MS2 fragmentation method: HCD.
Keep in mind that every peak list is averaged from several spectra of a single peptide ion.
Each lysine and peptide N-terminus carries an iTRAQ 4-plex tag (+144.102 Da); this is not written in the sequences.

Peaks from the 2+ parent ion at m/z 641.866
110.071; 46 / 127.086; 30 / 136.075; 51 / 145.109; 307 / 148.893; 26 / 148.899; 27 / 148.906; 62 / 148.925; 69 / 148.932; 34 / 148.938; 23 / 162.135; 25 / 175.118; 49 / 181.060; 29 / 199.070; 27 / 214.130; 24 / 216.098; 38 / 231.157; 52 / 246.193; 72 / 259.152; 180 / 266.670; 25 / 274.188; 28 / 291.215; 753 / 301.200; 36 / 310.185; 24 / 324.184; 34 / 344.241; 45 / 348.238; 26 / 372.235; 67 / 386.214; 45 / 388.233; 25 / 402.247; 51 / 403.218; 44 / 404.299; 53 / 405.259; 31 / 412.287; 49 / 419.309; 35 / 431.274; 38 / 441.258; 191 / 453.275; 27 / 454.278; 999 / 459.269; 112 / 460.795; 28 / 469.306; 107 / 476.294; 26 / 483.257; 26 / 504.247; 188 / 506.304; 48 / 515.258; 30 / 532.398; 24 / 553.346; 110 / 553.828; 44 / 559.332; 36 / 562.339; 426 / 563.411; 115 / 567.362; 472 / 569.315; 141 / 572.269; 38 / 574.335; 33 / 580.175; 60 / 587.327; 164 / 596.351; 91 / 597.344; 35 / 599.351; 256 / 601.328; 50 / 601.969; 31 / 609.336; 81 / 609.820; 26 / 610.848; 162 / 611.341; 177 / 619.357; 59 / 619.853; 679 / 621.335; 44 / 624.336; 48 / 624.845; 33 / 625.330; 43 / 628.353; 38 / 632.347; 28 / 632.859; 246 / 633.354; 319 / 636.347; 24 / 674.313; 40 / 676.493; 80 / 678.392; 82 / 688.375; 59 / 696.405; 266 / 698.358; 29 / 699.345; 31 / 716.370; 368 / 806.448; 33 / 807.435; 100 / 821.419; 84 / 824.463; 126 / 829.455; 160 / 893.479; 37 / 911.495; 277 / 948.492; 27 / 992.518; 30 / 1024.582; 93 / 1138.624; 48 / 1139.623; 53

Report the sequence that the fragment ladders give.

The precursor, m/z 641.866 with charge state 2+, has neutral mass 1281.717 Da.

The y series goes from the C-terminus, and its starting value is water plus a proton (19.018):
y1 291.215: +272.197 = K(+144.10)
y2 454.278: +163.063 = Y
y3 567.362: +113.084 = L/I
y4 696.405: +129.043 = E
y5 824.463: +128.058 = Q
y6 911.495: +87.032 = S
y7 1024.582: +113.087 = L/I
How far from the last y ion to MH+? 258.14 = N with the terminal +144.10

Starting from a proton (1.007), the b series reads from the N-terminus:
b1 259.152: +258.145 = N with the terminal +144.10
b2 372.235: +113.083 = L/I
b3 459.269: +87.034 = S
b4 587.327: +128.058 = Q
b5 716.370: +129.043 = E
b6 829.455: +113.085 = L/I
b7 992.518: +163.063 = Y
Whole peptide (MH+, less water) minus the last b ion: 272.20 = K(+144.10)

Sequence matched: NLSQEIYK (theoretical mass 1281.717 Da). Note that the steps do not separate L from I.

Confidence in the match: 99%
Labelled peaks:
* 291.215 = y1
* 454.278 = y2
* 567.362 = y3
* 696.405 = y4
* 824.463 = y5
* 911.495 = y6
* 1024.582 = y7
* 259.152 = b1
* 372.235 = b2
* 459.269 = b3
* 587.327 = b4
* 716.370 = b5
* 829.455 = b6
* 992.518 = b7
* 274.188 = y1-NH3
* 678.392 = y4-H2O
* 806.448 = y5-H2O
* 807.435 = y5-NH3
* 893.479 = y6-H2O
* 441.258 = b3-H2O
* 569.315 = b4-H2O
* 698.358 = b5-H2O
* 699.345 = b5-NH3
* 231.157 = a1
* 344.241 = a2
* 431.274 = a3
* 559.332 = a4
* 688.375 = a5
* 632.859 = parent-H2O 2+
* 633.354 = parent-NH3 2+
* 216.098 = SQ internal
* 136.075 = immonium Y
* 145.109 = tag ion